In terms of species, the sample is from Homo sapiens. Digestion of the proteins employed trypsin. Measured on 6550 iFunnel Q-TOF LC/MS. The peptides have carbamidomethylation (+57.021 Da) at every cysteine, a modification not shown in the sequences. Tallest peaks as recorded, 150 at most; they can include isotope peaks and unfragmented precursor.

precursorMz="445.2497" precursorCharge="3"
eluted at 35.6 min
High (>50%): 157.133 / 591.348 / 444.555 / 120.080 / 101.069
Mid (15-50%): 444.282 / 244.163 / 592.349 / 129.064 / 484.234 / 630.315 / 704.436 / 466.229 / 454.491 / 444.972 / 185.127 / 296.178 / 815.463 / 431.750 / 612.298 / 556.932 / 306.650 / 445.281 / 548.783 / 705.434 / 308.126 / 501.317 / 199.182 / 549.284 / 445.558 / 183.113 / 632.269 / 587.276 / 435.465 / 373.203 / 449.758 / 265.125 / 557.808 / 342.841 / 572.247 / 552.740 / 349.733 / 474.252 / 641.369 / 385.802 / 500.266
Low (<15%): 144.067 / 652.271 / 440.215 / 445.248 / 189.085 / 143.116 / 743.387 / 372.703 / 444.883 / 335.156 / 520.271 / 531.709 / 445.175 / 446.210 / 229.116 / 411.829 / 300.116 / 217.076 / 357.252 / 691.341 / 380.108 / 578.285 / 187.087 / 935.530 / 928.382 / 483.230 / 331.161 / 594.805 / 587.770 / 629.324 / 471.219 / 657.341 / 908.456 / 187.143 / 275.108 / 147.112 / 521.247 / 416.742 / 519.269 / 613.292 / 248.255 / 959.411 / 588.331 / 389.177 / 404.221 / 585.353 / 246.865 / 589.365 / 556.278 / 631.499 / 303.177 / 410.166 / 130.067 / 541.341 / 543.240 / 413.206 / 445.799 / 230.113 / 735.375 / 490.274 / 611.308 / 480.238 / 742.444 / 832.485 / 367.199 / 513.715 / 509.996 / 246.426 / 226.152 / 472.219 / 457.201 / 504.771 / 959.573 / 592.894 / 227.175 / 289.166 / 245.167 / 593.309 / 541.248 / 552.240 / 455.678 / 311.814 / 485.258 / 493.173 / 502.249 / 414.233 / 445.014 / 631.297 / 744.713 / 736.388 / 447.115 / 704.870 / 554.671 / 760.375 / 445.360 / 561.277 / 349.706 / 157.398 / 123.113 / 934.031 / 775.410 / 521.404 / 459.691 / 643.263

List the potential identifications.
- AIDTTQLFSLPK, probability 99%

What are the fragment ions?
147.112 is y1; 244.163 is y2; 357.252 is y3; 591.348 is y5; 296.178 is y5++; 704.436 is y6; 832.485 is y7; 416.742 is y7++; 185.127 is b2; 502.249 is b5; 630.315 is b6; 743.387 is b7; 226.152 is y2-H2O; 815.463 is y7-NH3; 484.234 is b5-H2O; 612.298 is b6-H2O; 613.292 is b6-NH3; 157.133 is a2; 474.252 is a5; 445.248 is precursor+++; 331.161 is TTQ internal; 101.069 is imm(Q); 120.080 is imm(F); 245.167 is y2 13C; 592.349 is y5 13C; 705.434 is y6 13C

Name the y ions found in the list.
y1, y2, y3, y5, y6 and y7.

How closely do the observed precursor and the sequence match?
Compared with the calculated m/z (445.2502), the error amounts to -1.2 ppm.

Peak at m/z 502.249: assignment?
m/z 502.249, ion b5, the first 5 residues (AIDTT), charge 1+.

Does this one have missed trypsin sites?
Zero.